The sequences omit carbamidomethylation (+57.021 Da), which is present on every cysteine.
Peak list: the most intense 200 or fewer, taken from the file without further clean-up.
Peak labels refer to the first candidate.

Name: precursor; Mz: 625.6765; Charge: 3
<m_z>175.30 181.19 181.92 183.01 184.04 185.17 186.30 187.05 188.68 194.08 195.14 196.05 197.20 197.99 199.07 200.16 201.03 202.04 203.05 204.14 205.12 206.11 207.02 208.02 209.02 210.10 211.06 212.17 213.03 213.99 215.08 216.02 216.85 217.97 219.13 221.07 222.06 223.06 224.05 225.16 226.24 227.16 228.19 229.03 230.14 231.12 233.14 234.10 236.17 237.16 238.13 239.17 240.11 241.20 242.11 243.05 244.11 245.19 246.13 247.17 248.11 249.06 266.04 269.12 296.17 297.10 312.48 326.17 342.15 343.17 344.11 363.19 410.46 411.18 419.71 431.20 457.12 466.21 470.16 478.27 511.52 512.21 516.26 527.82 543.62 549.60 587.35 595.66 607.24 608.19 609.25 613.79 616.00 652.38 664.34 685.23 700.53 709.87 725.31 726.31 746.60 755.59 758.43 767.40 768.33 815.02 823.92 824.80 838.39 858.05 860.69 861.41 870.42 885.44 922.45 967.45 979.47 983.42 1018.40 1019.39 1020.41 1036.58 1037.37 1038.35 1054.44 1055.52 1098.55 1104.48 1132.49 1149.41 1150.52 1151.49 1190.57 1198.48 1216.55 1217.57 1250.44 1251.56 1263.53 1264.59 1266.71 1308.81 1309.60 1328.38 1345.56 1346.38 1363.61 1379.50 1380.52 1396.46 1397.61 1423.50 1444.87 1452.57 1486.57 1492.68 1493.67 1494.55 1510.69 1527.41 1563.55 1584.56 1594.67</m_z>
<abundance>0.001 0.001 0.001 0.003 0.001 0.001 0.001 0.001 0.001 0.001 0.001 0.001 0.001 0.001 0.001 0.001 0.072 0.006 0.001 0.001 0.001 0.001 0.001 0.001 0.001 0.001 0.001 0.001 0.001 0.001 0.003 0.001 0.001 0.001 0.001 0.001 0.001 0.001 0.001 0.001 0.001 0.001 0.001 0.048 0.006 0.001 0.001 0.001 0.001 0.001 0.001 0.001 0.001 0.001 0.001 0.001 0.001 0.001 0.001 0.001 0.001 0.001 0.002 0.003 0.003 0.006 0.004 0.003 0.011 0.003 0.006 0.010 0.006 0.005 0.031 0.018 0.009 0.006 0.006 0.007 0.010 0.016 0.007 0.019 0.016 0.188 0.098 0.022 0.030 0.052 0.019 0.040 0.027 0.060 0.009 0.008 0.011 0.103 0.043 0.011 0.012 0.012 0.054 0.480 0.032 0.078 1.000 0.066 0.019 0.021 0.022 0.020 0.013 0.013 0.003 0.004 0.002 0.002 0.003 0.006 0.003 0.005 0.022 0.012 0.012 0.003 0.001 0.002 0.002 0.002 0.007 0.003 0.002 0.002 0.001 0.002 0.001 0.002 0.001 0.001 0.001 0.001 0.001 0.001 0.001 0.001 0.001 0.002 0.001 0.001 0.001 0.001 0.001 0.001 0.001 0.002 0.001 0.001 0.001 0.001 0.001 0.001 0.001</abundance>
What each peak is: 725.31 y6, 419.71 y7++ +L, 595.66 y10++ +K[Label:13C(6)15N(2)]SE, 652.38 y11++ +L, 709.87 y12++ +D, 767.40 y13++ +D, 823.92 y14++ +L, 549.60 y14+++, 229.03 b2 +DL, 1037.37 b9, 860.69 b15++, 607.24 y5-NH3, 758.43 y13-H2O++, 815.02 y14-H2O++, 201.03 a2, 726.31 y6 iso1, 1038.35 b9 iso1
ID: DLLDDLK[Label:13C(6)15N(2)]SELTGK[Label:13C(6)15N(2)]FEK[Label:13C(6)15N(2)], probability 99%
Precursor error: -1.2 ppm
Matched intensity: 74%
Backbone bonds with an ion: 8 of 15
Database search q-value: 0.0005
Organism: Homo sapiens
Order not fixed by the main ion series: D1-L2, K7-E9, T11-E15

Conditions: The sample was taken from Homo sapiens. Conditions of this sample: strain: 293T; material: cell lysate; extract: streptavidin affinity purification. Digestion protease: trypsin. What were the spectra measured on? LTQ Orbitrap Velos. Fragments were measured at unit resolution, so match them within 0.5 m/z.